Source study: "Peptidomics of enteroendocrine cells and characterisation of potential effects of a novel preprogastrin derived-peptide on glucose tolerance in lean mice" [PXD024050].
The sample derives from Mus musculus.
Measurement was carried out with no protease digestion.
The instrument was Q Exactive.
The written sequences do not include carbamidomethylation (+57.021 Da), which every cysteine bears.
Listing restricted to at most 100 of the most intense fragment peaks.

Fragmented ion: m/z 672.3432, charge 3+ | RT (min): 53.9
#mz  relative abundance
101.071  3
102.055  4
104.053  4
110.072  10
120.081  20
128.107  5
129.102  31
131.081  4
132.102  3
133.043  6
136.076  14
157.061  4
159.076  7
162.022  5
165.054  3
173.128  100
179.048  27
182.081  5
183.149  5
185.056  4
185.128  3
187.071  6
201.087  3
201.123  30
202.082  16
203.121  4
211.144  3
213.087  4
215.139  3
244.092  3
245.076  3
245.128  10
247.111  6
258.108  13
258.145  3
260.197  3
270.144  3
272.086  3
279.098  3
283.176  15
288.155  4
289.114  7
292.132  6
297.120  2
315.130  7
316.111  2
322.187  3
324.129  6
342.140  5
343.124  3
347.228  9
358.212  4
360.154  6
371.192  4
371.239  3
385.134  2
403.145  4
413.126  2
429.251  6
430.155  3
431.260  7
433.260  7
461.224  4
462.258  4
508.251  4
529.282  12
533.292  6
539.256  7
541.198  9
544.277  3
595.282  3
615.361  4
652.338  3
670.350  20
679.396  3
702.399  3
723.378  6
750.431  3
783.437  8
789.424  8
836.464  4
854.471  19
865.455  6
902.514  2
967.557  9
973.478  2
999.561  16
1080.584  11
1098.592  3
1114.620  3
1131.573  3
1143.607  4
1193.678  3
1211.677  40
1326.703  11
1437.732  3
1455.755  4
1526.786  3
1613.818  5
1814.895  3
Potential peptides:
1) SISNSAEDPFIAIHADSKL (0.99)
Modifications: none | Intensity explained: 57% | Cleavages seen: 17 of 18 | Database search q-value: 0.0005 | Observed mass: 2014.008 Da | Order not shown by the fragments: S1-I2
Peaks accounted for: imm. E = 102.055; imm. H = 110.072; imm. F = 120.081; int SA-CO = 131.081; y1 = 132.102; int SA = 159.076; a2 = 173.128; int IA = 185.128; int AD = 187.071; int AE = 201.087; b2 = 201.123; int SN = 202.082; int DP = 213.087; int ED = 245.076; int PF = 245.128; y5-H2O++ = 258.145; y2 = 260.197; b3-H2O = 270.144; b3 = 288.155; int SNS = 289.114; int AED = 316.111; int AIH = 322.187; int HAD = 324.129; y3 = 347.228; int PFI = 358.212; int DPF = 360.154; int SAED = 403.145; int PFIA = 429.251; y4 = 462.258; y5 = 533.292; y6-H2O = 652.338; y6 = 670.350; int PFIAIH = 679.396; y7 = 783.437; y8-H2O = 836.464; y8 = 854.471; y9 = 967.557; y10 = 1114.620; y11-H2O = 1193.678; y11 = 1211.677; y12 = 1326.703; y13-H2O = 1437.732; y13 = 1455.755; y14 = 1526.786; y15 = 1613.818; y17 = 1814.895